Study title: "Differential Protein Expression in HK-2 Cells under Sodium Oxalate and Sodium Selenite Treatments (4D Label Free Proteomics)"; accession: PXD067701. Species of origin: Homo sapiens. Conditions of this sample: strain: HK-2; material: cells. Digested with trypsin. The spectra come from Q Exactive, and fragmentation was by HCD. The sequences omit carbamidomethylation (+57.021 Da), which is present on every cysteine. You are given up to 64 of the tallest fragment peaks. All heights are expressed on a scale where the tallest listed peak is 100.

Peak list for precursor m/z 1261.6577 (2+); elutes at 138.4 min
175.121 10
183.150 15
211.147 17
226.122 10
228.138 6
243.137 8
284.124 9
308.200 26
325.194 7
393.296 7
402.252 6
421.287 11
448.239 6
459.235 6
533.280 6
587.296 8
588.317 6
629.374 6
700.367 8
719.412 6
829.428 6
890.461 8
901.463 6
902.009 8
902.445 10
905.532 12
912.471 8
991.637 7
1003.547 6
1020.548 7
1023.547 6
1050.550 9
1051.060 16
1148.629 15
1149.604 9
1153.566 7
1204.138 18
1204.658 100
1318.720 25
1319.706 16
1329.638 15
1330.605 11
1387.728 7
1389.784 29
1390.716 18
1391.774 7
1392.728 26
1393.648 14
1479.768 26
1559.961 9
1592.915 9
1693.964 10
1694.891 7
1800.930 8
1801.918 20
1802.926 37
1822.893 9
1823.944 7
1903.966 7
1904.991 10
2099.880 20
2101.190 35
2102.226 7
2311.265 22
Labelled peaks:
m/z 175.12: y1 +R
m/z 1392.73: y11
m/z 1479.77: y12 +S
m/z 1822.89: y15 +ETI
m/z 1204.14: y21(2+)
m/z 284.12: b3 +DPA
m/z 587.30: b6 +VGF
m/z 700.37: b7 +L
m/z 829.43: b8 +E
Peptide matches:
1. DPAVGFLETISPGYSIHTYLWR, probability 60%
Observed mass: 2521.301 Da